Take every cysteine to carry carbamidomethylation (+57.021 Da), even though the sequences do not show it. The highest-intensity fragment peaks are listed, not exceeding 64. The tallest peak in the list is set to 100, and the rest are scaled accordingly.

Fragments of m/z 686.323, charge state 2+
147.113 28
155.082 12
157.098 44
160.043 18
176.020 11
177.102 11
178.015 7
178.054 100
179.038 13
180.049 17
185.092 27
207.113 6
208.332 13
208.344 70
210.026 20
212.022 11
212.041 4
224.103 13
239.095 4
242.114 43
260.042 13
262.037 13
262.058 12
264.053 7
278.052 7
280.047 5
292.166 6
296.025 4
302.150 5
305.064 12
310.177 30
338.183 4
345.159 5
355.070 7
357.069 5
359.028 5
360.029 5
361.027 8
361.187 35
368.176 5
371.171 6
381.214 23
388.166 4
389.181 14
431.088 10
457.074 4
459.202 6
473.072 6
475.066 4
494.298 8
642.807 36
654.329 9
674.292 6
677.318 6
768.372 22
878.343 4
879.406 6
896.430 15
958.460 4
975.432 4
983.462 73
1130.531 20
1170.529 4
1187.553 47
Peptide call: SPGFSQNCLAYK
Match confidence: 99%
Modifications: only the fixed ones
Chemical formula: C60H90N16O19S
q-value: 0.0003
Observed mass: 1370.631 Da
Peptide ends: one end was not made by the enzyme
Order not fixed by the main ion series: none
Matched peaks:
147.113 28 y1
155.082 12 internal PG
157.098 44 a2
160.043 18 unknown
176.020 11 unknown
177.102 11 unknown
178.015 7 unknown
178.054 100 unknown
179.038 13 unknown
180.049 17 unknown
185.092 27 b2
207.113 6 unknown
208.332 13 unknown
208.344 70 unknown
210.026 20 unknown
212.022 11 unknown
212.041 4 unknown
224.103 13 b3-H2O
239.095 4 unknown
242.114 43 b3
260.042 13 unknown
262.037 13 unknown
262.058 12 unknown
264.053 7 unknown
278.052 7 unknown
280.047 5 unknown
292.166 6 y2-H2O
296.025 4 unknown
302.150 5 internal PGF
305.064 12 unknown
310.177 30 y2
338.183 4 unknown
345.159 5 internal CLA
355.070 7 unknown
357.069 5 unknown
359.028 5 unknown
360.029 5 unknown
361.027 8 unknown
361.187 35 a4
368.176 5 unknown
371.171 6 b4-H2O
381.214 23 y3
388.166 4 internal NCL
389.181 14 b4
431.088 10 unknown
457.074 4 unknown
459.202 6 internal NCLA
473.072 6 unknown
475.066 4 unknown
494.298 8 y4
642.807 36 y11 2+
654.329 9 y5
674.292 6 unknown
677.318 6 precursor-H2O 2+
768.372 22 y6
878.343 4 b8
879.406 6 y7-NH3
896.430 15 y7
958.460 4 unknown
975.432 4 unknown
983.462 73 y8
1130.531 20 y9
1170.529 4 y10-NH3
1187.553 47 y10

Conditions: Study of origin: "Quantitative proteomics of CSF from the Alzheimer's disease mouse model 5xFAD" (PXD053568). In terms of species, the sample is from Mus musculus. Conditions of this sample: material: cerebrospinal fluid. Protein cleavage by trypsin. These are HCD spectra acquired on Q Exactive HF.